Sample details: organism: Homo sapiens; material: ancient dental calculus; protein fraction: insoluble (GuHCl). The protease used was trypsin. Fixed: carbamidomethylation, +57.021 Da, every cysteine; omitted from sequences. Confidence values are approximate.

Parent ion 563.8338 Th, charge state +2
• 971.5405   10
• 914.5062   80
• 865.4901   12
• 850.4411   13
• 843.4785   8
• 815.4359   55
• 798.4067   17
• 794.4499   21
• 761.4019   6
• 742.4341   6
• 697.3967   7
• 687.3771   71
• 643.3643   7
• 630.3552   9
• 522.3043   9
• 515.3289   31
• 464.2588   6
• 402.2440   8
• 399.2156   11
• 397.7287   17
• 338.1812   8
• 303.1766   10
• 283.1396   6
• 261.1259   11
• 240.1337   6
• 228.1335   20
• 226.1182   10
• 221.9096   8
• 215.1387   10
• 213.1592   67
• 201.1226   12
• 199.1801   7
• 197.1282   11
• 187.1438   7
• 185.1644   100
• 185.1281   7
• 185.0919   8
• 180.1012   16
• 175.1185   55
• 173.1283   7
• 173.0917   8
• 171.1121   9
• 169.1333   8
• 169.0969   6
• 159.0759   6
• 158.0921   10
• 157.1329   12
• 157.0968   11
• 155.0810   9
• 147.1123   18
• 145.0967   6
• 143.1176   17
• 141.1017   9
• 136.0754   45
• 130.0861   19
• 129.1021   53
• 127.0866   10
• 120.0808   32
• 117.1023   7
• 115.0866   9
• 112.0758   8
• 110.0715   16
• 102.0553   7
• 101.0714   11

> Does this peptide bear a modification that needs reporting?
Yes, modified as follows: deamidation on N6.

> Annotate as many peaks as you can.
175.1185 -> y_1; 303.1766 -> y_2; 402.2440 -> y_3; 515.3289 -> y_4; 630.3552 -> y_5; 687.3771 -> y_6; 815.4359 -> y_7; 914.5062 -> y_8; 213.1592 -> b_2; 158.0921 -> y_1-NH3; 798.4067 -> y_7-NH3; 185.1644 -> a_2; 228.1335 -> int(VQ); 101.0714 -> immonium Q

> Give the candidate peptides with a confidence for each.
VIVQGN(+0.98)LVQR (firm, 99%)

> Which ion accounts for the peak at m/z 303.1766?
m/z 303.1766 represents y_2, namely the last 2 residues (QR), charge 1+.

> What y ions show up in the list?
y1, y2, y3, y4, y5, y6, y7 and y8.

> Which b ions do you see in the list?
b2.

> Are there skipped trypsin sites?
There are none.